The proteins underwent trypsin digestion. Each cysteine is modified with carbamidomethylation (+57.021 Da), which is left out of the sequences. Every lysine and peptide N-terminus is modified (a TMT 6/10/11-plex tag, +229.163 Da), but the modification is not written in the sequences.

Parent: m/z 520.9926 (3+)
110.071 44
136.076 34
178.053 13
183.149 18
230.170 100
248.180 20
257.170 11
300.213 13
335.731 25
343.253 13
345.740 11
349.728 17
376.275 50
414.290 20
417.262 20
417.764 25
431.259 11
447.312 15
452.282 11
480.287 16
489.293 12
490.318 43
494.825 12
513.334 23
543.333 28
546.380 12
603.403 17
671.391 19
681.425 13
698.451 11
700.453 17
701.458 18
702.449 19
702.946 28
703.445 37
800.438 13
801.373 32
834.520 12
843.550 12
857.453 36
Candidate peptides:
* RQLAYPINK: 99%
Elemental formula: C66[13C]8H123N17[15N]2O17; Calculated monoisotopic mass: 1559.9553 Da; Matched intensity: 35%; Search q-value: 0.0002; Residues whose order the peaks leave open: R1-A4
Fragment annotation: 136.076 is imm Y | 230.170 is cleaved tag | 349.728 is b(4)^2 | 376.275 is y(1) | 431.259 is b(5)^2 | 490.318 is y(2) | 603.403 is y(3) | 681.425 is b(4)-17 | 698.451 is b(4) | 700.453 is y(4)